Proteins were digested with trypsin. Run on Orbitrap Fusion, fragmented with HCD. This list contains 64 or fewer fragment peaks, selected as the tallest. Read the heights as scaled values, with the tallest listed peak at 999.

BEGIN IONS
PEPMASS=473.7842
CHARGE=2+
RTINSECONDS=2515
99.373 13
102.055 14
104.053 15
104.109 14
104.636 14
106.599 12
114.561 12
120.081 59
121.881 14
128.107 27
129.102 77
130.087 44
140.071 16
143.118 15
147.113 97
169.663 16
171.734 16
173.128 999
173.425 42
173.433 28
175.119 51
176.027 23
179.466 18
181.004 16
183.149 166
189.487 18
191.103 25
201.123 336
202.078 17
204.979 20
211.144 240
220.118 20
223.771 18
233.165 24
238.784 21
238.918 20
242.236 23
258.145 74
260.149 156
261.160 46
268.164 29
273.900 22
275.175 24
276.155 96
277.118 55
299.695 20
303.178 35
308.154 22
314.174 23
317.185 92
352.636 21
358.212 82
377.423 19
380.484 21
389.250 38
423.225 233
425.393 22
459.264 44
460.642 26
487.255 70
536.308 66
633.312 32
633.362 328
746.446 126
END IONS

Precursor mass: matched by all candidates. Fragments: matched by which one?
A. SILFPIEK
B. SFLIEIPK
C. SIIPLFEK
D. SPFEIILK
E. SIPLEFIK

Best fit: C
In terms of matched b and y ions, the counts are 6 for A, 1 for B, 8 for C, 1 for D and 4 for E.

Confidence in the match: confident, 99%
Peak identities:
| m/z | ion |
|---|---|
| 147.11 | y1 +K |
| 276.16 | y2 +E |
| 423.23 | y3 +F |
| 536.31 | y4 +L |
| 633.36 | y5 +P |
| 317.19 | y5++ |
| 746.45 | y6 +I |
| 201.12 | b2 +SI |
| 129.10 | y1-H2O |
| 130.09 | y1-NH3 |
| 258.15 | y2-H2O |
| 173.13 | a2 |
| 183.15 | internal-IP-CO |
| 211.14 | internal-IP |
| 233.17 | internal-LF-CO |
| 261.16 | internal-LF |
| 277.12 | internal-FE |
| 358.21 | internal-PLF |
| 487.26 | internal-PLFE |
| 102.06 | immonium E |
| 120.08 | immonium F |